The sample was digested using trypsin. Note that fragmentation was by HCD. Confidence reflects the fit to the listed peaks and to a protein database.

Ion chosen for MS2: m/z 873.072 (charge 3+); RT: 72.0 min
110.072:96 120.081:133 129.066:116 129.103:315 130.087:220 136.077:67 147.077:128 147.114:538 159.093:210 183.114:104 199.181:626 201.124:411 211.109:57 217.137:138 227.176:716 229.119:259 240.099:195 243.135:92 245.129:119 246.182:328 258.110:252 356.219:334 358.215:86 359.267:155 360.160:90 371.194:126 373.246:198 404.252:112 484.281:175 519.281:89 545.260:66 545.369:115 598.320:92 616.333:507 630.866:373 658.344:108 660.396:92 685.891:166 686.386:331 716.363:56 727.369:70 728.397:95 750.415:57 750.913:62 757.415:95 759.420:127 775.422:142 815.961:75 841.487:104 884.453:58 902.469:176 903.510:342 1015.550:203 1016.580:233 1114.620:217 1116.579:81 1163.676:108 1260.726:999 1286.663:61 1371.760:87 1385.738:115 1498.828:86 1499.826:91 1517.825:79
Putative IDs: {"EVMIDGWFHTGDIGEWQPN[Deamidated]GSLK": 0.90}
Explained intensity: 26%; Measured neutral mass: 2616.194 Da; Order taken from the database: E1-V2, I4-Q17, G20-L22
Peak assignments: {"147.114": "y1+", "404.252": "y4+", "519.281": "y5+", "616.333": "y6+", "229.119": "b2+", "360.160": "b3+", "129.103": "y1-H2O+", "130.087": "y1-NH3+", "598.320": "y6-H2O+", "727.369": "y7-NH3+", "211.109": "b2-H2O+", "201.124": "a2+", "110.072": "imm H", "120.081": "imm F", "159.093": "imm W"}